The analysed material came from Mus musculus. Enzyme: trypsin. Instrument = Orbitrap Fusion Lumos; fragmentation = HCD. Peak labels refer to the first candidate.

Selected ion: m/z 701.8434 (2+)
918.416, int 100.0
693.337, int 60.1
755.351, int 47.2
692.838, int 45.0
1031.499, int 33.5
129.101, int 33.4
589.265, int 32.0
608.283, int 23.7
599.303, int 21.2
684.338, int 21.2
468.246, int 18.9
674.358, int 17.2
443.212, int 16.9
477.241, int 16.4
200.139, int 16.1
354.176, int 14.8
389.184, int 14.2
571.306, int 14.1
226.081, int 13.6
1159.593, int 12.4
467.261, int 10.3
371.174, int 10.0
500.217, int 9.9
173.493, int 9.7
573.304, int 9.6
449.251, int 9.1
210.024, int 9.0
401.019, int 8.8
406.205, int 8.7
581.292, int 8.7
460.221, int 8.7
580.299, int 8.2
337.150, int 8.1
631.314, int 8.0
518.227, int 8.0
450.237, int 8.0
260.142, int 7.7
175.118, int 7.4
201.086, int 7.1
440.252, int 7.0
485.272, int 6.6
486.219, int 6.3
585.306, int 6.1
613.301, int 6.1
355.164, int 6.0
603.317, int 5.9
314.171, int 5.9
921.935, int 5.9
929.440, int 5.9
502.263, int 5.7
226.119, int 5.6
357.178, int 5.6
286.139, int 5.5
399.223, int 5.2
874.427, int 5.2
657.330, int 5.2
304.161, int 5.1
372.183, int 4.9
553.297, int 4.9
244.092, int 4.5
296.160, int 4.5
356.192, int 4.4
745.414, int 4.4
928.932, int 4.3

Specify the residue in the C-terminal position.
R, arginine.

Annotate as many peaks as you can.
175.118 = y1 | 226.081 = b2-H2O | 244.092 = b2 | 354.176 = b3-H2O | 355.164 = b3-NH3 | 406.205 = y4 | 467.261 = b4-H2O | 468.246 = b4-NH3 | 477.241 = y5 | 485.272 = b4 | 580.299 = y10²⁺ | 608.283 = y6 | 631.314 = b5-NH3 | 692.838 = parent-H2O²⁺ | 693.337 = parent-H2O²⁺ M+1 | 755.351 = y7 | 918.416 = y8 | 1031.499 = y9 | 1159.593 = y10

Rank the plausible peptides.
QDKIYFMAGSSR (0.99)

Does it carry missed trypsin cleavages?
The missed-cleavage count is 1, with no cut after K3.

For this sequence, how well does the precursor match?
The m/z should be 701.8428 in theory, so the error is +0.8 ppm.

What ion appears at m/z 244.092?
The peak at m/z 244.092 is b2: the first 2 residues (QD), charge 1+.

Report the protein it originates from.
Endoplasmin (Hsp90b1, P08113), residues 535 to 546.